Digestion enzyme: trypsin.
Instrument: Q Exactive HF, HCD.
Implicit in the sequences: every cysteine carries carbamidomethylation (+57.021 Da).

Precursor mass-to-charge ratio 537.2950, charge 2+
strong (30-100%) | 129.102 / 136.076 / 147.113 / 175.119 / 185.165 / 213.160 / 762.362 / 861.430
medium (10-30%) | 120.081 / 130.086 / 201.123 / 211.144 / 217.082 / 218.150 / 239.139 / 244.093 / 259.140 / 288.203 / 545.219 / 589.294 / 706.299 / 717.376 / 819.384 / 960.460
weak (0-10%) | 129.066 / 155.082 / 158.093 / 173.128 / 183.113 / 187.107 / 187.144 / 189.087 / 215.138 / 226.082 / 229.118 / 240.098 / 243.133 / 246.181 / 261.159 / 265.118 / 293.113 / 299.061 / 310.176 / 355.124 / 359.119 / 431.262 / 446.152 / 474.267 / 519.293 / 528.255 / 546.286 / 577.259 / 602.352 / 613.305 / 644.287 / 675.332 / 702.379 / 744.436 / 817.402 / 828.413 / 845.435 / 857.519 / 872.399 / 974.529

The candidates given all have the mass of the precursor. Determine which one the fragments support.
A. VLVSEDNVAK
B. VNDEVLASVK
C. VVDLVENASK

Candidate A, VLVSEDNVAK. The b and y ion matches total 8 for A, 4 for B and 2 for C.

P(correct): 0.99
Peak annotations:
m/z 129.102: y1-H2O
m/z 130.086: y1-NH3
m/z 147.113: y1
m/z 185.165: a2
m/z 187.107: internal-VS
m/z 189.087: internal-SE-CO
m/z 201.123: y2-NH3
m/z 213.160: b2
m/z 217.082: internal-SE
m/z 218.150: y2
m/z 359.119: internal-EDN
m/z 431.262: y4
m/z 446.152: internal-SEDN
m/z 546.286: y5
m/z 675.332: y6
m/z 762.362: y7
m/z 861.430: y8